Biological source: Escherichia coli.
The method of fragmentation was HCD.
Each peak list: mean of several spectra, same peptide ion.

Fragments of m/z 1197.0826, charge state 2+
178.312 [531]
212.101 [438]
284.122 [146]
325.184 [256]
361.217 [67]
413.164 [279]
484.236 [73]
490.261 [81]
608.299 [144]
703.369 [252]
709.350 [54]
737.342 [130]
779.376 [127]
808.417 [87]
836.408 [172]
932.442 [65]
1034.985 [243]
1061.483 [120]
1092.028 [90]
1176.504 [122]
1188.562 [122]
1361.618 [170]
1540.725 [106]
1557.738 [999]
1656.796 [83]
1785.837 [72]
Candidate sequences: {"PNLPADEVPVGKDENDNVEVSR": "almost certain"}
Modified residues: none
Elemental formula: C100H161N29O39
Theoretical neutral mass: 2392.1506 Da
From protein: Serine--tRNA ligase (serS, P0A8L1)
Protein's organism: Escherichia coli
Order not shown by the fragments: P1-N2, P4-D6, P9-V10, G11-K12, N15-D16, N17-V18, V20-R22
Peaks accounted for: 212.10 b(2); 284.12 int(PAD); 325.18 b(3); 361.22 y(3); 413.16 int(PADE); 490.26 y(4); 608.30 b(6); 703.37 y(6); 709.35 a(7); 737.34 b(7); 779.38 y(14)^2; 808.42 a(8); 836.41 b(8); 932.44 y(8); 1034.99 y(19)^2; 1061.48 y(9); 1176.50 y(10); 1188.56 precursor-17^2; 1361.62 y(12); 1540.73 y(14)-17; 1557.74 y(14); 1656.80 y(15); 1785.84 y(16)